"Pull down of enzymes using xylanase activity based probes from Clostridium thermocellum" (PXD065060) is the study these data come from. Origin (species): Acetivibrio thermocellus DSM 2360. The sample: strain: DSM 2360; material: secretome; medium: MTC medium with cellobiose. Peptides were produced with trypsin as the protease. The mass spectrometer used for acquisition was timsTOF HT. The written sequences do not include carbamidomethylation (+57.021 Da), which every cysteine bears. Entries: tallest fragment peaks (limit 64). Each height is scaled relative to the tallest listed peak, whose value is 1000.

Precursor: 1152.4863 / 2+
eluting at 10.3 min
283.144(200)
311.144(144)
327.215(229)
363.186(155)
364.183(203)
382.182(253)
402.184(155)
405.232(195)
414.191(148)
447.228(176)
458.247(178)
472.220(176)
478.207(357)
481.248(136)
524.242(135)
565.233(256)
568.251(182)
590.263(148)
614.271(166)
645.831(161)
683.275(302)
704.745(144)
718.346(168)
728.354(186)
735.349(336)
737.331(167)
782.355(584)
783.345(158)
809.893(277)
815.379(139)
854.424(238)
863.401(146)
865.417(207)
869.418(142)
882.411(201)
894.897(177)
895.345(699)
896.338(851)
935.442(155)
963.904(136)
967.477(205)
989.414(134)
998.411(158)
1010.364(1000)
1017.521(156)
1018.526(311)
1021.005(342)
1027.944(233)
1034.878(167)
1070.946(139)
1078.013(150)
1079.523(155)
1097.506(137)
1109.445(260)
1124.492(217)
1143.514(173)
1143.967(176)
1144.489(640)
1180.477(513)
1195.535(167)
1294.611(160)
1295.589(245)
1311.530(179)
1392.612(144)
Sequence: none found